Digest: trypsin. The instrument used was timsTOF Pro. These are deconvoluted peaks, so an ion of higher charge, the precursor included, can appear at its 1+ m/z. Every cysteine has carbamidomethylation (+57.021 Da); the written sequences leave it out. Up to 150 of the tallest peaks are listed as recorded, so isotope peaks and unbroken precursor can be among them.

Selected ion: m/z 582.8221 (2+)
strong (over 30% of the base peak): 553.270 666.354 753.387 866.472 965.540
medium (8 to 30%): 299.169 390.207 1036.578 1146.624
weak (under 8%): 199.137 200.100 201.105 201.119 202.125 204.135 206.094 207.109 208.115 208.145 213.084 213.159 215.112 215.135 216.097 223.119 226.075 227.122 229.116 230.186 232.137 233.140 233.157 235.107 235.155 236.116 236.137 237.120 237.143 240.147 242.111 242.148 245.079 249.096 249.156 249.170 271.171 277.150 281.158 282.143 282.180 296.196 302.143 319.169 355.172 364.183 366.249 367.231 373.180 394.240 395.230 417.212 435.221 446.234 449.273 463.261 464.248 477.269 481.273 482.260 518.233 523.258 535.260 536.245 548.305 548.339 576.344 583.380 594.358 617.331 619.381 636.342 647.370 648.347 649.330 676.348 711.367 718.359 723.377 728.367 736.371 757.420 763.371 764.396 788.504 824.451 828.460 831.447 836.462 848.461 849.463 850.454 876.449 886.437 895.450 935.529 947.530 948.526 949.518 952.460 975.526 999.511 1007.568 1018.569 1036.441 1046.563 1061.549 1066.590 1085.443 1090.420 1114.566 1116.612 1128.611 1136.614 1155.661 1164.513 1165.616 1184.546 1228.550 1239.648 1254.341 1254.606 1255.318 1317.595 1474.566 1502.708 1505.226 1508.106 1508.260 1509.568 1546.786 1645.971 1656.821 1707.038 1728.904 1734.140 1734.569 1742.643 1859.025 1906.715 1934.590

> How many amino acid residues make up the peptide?
It has 11 residues.

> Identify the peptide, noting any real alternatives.
QAVLSLYASGR (prob. 0.99)

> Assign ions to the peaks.
232.14 = y2 | 319.17 = y3 | 390.21 = y4 | 553.27 = y5 | 666.35 = y6 | 753.39 = y7 | 866.47 = y8 | 965.54 = y9 | 1036.58 = y10 | 200.10 = b2 | 299.17 = b3 | 215.11 = y2-17 | 302.14 = y3-17 | 373.18 = y4-17 | 535.26 = y5-18 | 536.25 = y5-17 | 648.35 = y6-18 | 649.33 = y6-17 | 736.37 = y7-17 | 848.46 = y8-18 | 947.53 = y9-18 | 948.53 = y9-17 | 1018.57 = y10-18 | 281.16 = b3-18 | 282.14 = b3-17 | 394.24 = b4-18 | 395.23 = b4-17 | 481.27 = b5-18 | 482.26 = b5-17 | 594.36 = b6-18 | 757.42 = b7-18 | 828.46 = b8-18 | 271.17 = a3 | 213.16 = int VL | 216.10 = int ASG | 235.11 = int YA | 364.18 = int SLY | 435.22 = int SLYA | 477.27 = int LSLY | 201.11 = b2 13C | 233.14 = y2 13C

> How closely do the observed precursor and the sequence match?
m/z calculated: 582.8222. Resulting error: -0.2 ppm.

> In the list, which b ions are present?
b2 and b3.

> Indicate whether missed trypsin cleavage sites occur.
Count: 0.

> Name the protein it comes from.
Actin, cytoplasmic 2 (Actg1, P63260), residues 137 to 147 (shared; other genes: 7).